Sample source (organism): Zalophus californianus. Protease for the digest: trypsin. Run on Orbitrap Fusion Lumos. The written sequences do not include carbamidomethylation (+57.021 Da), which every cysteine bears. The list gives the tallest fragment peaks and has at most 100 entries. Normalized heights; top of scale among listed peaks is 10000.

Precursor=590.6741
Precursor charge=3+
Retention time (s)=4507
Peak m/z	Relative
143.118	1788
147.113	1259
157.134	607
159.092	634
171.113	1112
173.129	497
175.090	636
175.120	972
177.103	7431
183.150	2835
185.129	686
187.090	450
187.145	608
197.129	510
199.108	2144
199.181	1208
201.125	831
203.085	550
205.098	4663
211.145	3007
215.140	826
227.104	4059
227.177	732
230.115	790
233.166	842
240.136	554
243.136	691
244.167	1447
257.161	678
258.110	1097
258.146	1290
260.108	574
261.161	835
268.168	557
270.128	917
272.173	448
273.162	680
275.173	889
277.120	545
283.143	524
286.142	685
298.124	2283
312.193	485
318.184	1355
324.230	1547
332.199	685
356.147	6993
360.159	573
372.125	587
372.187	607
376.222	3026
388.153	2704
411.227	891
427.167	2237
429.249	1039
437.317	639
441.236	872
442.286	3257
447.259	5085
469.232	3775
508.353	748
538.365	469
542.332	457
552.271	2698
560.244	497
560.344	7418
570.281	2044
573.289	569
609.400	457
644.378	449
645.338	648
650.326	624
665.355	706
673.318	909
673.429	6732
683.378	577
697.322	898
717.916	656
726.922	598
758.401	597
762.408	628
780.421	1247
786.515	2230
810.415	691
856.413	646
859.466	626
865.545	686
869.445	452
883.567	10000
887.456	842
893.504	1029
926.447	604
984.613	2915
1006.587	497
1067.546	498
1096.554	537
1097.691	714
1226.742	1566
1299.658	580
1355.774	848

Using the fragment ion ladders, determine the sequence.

A neutral mass of 1769.000 Da follows from the precursor at m/z 590.6741 with charge 3+.

y ions, from the C-terminus, starting at water plus a proton (19.018):
y1 147.113: +128.095 = K
y2 275.173: +128.060 = Q
y3 376.222: +101.049 = T
y4 447.259: +71.037 = A
y5 560.344: +113.085 = L/I
y6 673.429: +113.085 = L/I
y7 786.515: +113.086 = L/I
y8 883.567: +97.052 = P
y9 984.613: +101.046 = T
y10 1097.691: +113.078 = L/I
y11 1226.742: +129.051 = E
y12 1355.774: +129.032 = E
Gap from the last y ion to MH+: 414.23 = a gap (residues unknown)

b series | from N-terminus | start H+ (1.007):
b2 205.098: +204.091 = maybe F + G; order not shown
b3 318.184: +113.086 = L/I
b ion 673.318: +355.134 = a gap (residues unknown)
b ion 887.456: +214.138 = maybe L/I + T; order not shown

Joining the ladders at b 318.184 and y 1355.774: 97.06 = P

Reading, N- to C-terminus: {204.091}LPEELTPLLLATQK (unresolved stretches are given as masses). Read L as L or I.

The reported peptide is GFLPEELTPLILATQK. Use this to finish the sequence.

204.091: GF, 204.090 by calculation
The peptide's calculated mass is 1768.997 Da.

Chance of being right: 0.99
Interpreted peaks: 883.567: y8 | 177.103: a2 | 560.344: y5 | 356.147: int. PEE | 673.429: y6 | 447.259: y4 | 205.098: b2 | 227.104: int. PE | 469.232: int. LPEE | 442.286: y8²⁺ | 376.222: y3 | 211.145: int. LP | 984.613: y9 | 183.150: int. LP-CO | 786.515: y7 | 199.108: int. TP | 570.281: int. PEELT | 1226.742: y11 | 324.230: int. PLI | 318.184: b3 | 258.146: y2-NH3 | 147.113: y1 | 199.181: int. LI-CO | 171.113: int. TP-CO | 429.249: y4-H2O | 673.318: b6 | 275.173: y2 | 441.236: int. ELTP | 1355.774: y12 | 233.166: int. FL-CO | 887.456: b8 | 261.161: int. FL | 215.140: int. LT | 230.115: int. TQ | 508.353: int. PLILA | 227.177: int. LI | 1097.691: y10 | 243.136: int. EL | 185.129: int. LA | 257.161: y2-H2O | 717.916: y13-H2O²⁺ | 437.317: int. PLIL | 859.466: a8 | 187.145: int. LT-CO | 157.134: int. LA-CO | 726.922: y13²⁺ | 197.129: int. LT-H2O | 312.193: int. LTP | 542.332: y5-H2O | 609.400: int. PLILAT | 869.445: b8-H2O | 187.090: b2-H2O